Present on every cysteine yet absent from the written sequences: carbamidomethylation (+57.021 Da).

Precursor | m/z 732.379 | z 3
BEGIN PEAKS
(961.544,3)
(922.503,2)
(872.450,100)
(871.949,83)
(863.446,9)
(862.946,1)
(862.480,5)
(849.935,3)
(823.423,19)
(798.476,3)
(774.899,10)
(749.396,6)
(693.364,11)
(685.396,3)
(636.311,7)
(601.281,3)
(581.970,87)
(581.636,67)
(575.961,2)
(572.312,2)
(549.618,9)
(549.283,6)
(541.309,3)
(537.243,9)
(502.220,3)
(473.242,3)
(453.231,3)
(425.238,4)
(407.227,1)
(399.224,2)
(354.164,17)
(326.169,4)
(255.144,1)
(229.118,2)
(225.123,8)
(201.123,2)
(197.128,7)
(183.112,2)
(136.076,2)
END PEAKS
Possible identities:
- (pyro)-QLEVPPYGSYRPNVAPATPR [90%]
Formula: C100H151N27O29 | Calculated mass: 2194.1171 Da | Cleavages seen: 8 of 19 | Protein: Myelin transcription factor 1 (MYT1, Q01538) | Position in protein: 551-570 | Measured neutral mass: 2194.115 Da
Fragment ions:
BEGIN PEAKS
(961.544,3) <unknown>
(922.503,2) <y(9)>
(872.450,100) <y(16)^2 iso1>
(871.949,83) <y(16)^2>
(863.446,9) <unknown>
(862.946,1) <y(16)-H2O^2>
(862.480,5) <unknown>
(849.935,3) <unknown>
(823.423,19) <y(15)^2>
(798.476,3) <unknown>
(774.899,10) <y(14)^2>
(749.396,6) <unknown>
(693.364,11) <y(13)^2>
(685.396,3) <unknown>
(636.311,7) <unknown>
(601.281,3) <unknown>
(581.970,87) <unknown>
(581.636,67) <unknown>
(575.961,2) <unknown>
(572.312,2) <unknown>
(549.618,9) <unknown>
(549.283,6) <unknown>
(541.309,3) <y(5)>
(537.243,9) <unknown>
(502.220,3) <unknown>
(473.242,3) <unknown>
(453.231,3) <b(4)>
(425.238,4) <a(4)>
(407.227,1) <unknown>
(399.224,2) <unknown>
(354.164,17) <b(3)>
(326.169,4) <a(3)>
(255.144,1) <y(2)-NH3>
(229.118,2) <unknown>
(225.123,8) <b(2)>
(201.123,2) <unknown>
(197.128,7) <a(2)>
(183.112,2) <unknown>
(136.076,2) <immonium Y>
END PEAKS

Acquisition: Biological source: Homo sapiens. For digestion, trypsin was used. The experiment used HCD for fragmentation.